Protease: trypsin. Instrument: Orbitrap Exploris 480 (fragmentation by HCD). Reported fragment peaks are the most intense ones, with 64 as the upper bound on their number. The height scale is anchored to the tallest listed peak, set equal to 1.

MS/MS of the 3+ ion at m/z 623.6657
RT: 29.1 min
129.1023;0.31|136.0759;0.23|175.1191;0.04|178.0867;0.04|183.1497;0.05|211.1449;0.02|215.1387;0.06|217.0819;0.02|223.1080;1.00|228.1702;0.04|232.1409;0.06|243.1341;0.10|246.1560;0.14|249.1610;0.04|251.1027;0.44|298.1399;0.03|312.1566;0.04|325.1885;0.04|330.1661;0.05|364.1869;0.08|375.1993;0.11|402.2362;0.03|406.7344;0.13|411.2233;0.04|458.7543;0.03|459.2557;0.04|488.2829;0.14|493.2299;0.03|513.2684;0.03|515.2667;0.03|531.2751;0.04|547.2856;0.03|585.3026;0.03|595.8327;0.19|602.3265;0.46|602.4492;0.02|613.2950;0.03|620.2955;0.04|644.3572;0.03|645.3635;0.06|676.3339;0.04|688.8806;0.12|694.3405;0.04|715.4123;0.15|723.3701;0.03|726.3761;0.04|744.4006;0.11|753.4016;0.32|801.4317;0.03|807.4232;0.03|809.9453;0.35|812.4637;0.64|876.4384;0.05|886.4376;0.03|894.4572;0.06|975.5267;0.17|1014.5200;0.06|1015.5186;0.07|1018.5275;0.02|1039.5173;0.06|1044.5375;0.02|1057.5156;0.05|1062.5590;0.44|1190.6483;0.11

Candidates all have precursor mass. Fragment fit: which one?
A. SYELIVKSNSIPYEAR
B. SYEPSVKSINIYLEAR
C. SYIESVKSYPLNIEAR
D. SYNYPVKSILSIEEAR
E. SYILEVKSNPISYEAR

Pick C, SYIESVKSYPLNIEAR. Count of matched b and y ions: 7 for A, 6 for B, 22 for C, 5 for D and 7 for E.

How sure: confident, 99%
Matched peaks:
223.1080  a(2)
812.4637  y(7)
602.3265  y(5)
251.1027  b(2)
1062.5590  y(9)
809.9453  y(14)^2+
753.4016  y(13)^2+
136.0759  Imm-Y
595.8327  y(10)^2+
975.5267  y(8)
715.4123  y(6)
488.2829  y(4)
246.1560  y(2)
406.7344  y(7)^2+
688.8806  y(12)^2+
1190.6483  y(10)
375.1993  y(3)
744.4006  y(13)-H2O^2+
243.1341  int. IE
364.1869  b(3)
1039.5173  b(9)-H2O
645.3635  y(11)^2+
215.1387  int. IE-CO
894.4572  b(8)
876.4384  b(8)-H2O
1057.5156  b(9)
330.1661  int. IES
183.1497  int. PL-CO
175.1191  y(1)
312.1566  int. IES-H2O
228.1702  int. VK
325.1885  int. PLN
807.4232  b(7)
801.4317  y(14)-NH3^2+
585.3026  y(5)-NH3
402.2362  int. SVKS
493.2299  b(4)
211.1449  int. PL
217.0819  int. ES